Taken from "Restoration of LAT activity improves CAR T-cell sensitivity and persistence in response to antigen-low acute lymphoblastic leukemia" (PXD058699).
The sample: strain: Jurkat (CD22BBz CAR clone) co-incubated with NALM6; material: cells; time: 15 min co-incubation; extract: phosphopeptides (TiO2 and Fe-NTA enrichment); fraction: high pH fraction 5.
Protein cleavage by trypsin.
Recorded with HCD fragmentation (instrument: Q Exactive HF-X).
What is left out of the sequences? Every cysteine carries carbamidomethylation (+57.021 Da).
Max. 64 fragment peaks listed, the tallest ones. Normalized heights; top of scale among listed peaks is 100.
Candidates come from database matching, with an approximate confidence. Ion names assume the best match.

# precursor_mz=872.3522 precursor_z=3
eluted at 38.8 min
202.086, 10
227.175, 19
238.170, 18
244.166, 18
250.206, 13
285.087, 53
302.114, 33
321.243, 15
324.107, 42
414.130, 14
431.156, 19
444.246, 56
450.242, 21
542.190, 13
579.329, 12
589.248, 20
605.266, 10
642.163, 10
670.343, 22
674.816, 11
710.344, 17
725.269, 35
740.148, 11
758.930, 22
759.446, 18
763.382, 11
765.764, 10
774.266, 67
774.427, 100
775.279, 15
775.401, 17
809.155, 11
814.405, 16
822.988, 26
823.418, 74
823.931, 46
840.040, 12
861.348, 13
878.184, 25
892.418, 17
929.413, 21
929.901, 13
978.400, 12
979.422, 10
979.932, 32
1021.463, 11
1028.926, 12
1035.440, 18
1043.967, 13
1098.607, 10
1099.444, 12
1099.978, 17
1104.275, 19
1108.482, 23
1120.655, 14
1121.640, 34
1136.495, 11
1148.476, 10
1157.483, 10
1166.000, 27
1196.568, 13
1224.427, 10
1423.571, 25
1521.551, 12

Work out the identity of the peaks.
250.206 → y2
302.114 → b2
321.243 → y3
431.156 → b3
542.190 → b4-NH3
579.329 → y5
763.382 → y7-H3PO4
861.348 → b7
892.418 → y8-H3PO4
929.413 → y17-H3PO4++
978.400 → y17++
979.932 → y18-H3PO4++
1021.463 → y9-H3PO4
1028.926 → y18++
1043.967 → y19-H3PO4++
1108.482 → y20-H3PO4++
1136.495 → y10-H3PO4
1148.476 → y20-H2O++
1157.483 → y20++
1166.000 → y21-H3PO4++
1224.427 → b21-NH3++
1423.571 → y13-H3PO4
1521.551 → y13

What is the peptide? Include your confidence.
WDEQTSNTK[+4.0251]GDDDEES[+79.9663]DEEAVK[+4.0251]
Probability correct: 99%

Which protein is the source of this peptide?
U4/U6 small nuclear ribonucleoprotein Prp3 (PRPF3, O43395), residues 604 to 625.

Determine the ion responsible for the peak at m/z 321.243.
What appears at m/z 321.243 is y3, namely the last 3 residues (AVK), charge 1+.

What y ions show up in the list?
y2, y3, y5, y13, y17, y18 and y20.

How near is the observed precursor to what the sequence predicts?
Calculated m/z: 872.3513; error: +1.1 ppm.